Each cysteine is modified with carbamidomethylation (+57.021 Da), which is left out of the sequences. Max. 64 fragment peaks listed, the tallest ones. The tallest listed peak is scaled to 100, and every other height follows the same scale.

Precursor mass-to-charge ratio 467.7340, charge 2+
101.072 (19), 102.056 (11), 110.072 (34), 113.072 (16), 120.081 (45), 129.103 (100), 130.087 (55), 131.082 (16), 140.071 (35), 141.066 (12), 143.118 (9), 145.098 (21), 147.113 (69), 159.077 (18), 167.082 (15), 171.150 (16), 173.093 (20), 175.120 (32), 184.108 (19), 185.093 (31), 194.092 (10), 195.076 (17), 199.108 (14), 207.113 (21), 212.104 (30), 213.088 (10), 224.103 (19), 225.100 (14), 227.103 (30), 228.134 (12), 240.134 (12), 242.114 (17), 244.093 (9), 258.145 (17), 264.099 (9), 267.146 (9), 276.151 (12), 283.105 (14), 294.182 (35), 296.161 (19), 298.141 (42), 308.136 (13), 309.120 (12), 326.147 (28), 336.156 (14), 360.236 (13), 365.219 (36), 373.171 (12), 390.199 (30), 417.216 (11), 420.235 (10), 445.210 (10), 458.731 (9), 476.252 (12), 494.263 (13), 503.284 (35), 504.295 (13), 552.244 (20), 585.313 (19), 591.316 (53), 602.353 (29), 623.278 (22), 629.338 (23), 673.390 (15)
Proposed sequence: QTNPEAFK
Assignment confidence: high
Chemical formula: C41H63N11O14
Share of listed intensity explained: 45%
Stretches of unproven order: Q1-N3
Ion assignments:
147.113: y1
294.182: y2
365.219: y3
494.263: y4
591.316: y5
296.161: y5++
129.103: y1-H2O
130.087: y1-NH3
476.252: y4-H2O
212.104: b2-H2O
213.088: b2-NH3
326.147: b3-H2O
552.244: b5-H2O
623.278: b6-H2O
101.072: a1
458.731: precursor-H2O++
298.141: int PEA
445.210: int PEAF
102.056: imm E
120.081: imm F

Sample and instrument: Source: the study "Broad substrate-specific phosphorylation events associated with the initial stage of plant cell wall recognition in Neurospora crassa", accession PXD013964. Source organism: Neurospora crassa. Sample conditions: strain: FGSC 2489; genotype: wild type; medium: Vogel's salts, pre-grown on 2% sucrose; treatment: cellobiose; dose: 0.5%; time: 2 minute. The enzyme used for digestion was trypsin. Measured on Q Exactive.